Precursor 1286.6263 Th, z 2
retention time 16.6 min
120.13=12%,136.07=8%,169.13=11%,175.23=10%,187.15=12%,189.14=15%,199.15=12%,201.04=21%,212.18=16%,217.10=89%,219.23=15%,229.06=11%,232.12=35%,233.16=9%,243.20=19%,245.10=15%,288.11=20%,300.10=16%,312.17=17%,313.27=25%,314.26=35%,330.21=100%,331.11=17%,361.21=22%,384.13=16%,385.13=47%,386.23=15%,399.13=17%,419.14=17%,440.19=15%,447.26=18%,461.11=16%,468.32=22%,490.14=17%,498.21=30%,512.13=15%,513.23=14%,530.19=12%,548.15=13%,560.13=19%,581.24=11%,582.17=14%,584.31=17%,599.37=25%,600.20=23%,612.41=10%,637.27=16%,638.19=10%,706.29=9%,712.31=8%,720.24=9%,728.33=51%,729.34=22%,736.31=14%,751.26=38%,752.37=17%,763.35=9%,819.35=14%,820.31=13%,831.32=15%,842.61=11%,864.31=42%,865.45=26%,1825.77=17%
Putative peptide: SELMSVTPNTGMSLFIINFEEGR (99%)
Modifications: none | Calculated mass: 2571.2349 Da | Error: +1.2 ppm | Share of listed intensity explained: 43% | Bond coverage: 12 of 22 | Observed mass: 2571.238 Da
Peak identities: 120.13 imm. F, 175.23 y1, 189.14 a2, 199.15 b2-H2O, 217.10 b2, 232.12 y2, 312.17 b3-H2O, 330.21 b3, 361.21 y3, 461.11 b4, 490.14 y4, 530.19 b5-H2O, 548.15 b5, 637.27 y5, 720.24 a7, 728.33 y12++, 751.26 y6, 752.37 y6 isotope, 864.31 y7, 865.45 y7 isotope

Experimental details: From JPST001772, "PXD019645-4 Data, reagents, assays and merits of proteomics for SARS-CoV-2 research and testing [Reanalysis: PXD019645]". The proteins had been digested by trypsin. Instrument of acquisition: Orbitrap Fusion Lumos. Fragment tolerance: 0.5 m/z.